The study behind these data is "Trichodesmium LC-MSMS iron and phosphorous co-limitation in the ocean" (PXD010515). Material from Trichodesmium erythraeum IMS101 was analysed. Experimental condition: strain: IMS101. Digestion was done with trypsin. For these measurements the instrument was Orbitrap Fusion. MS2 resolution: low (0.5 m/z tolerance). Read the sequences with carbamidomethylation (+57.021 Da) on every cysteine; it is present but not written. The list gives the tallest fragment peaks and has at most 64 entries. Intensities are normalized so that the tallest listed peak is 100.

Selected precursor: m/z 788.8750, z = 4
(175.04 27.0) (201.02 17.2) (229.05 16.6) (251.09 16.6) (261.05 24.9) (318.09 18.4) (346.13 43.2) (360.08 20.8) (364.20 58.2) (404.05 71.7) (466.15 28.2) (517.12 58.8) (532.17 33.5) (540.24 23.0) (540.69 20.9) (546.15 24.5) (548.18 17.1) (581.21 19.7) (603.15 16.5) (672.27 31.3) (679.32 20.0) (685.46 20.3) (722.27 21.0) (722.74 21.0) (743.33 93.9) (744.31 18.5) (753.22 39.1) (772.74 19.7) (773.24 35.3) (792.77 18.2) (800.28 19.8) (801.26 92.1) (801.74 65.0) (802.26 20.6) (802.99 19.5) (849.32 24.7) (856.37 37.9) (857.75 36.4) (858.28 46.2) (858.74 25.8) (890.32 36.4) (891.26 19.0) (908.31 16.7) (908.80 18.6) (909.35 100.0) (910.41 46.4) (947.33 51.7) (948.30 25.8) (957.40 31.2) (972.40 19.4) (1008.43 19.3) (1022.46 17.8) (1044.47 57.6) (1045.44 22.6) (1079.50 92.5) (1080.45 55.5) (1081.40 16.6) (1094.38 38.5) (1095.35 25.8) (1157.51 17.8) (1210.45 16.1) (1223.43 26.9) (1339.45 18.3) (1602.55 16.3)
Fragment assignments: y1 (175.04); b2 (251.09); b3-H2O (346.13); b3 (364.20); y3 (466.15); b5 (532.17); b10++ (540.24); y9++ (548.18); y4 (581.21); b6 (679.32); y12++ (722.74); y6 (753.22); y13++ (773.24); y14-NH3++ or y14-H2O++ (792.77); y14++ (801.26); y15-NH3++ or y15-H2O++ (849.32); y15++ (857.75); y7 (890.32); y7 isotope (891.26); b8 (909.35); b8 isotope (910.41); y8 (947.33); y8 isotope (948.30); y17++ (972.40); b9 (1022.46); b10 (1079.50); b10 isotope (1080.45); y9 (1094.38); y9 isotope (1095.35); b11 (1210.45); y10 (1223.43); b12 (1339.45)
Sequence: HIIPAFDDLGMEVIGTGYEFGHGDDYKR [99%]
Mods: none | Molecular formula: C142H206N36O44S | Theoretical neutral mass: 3151.4709 Da | Share of listed intensity explained: 55% | Bonds covered: 21 of 27 | Protein's organism: Trichodesmium erythraeum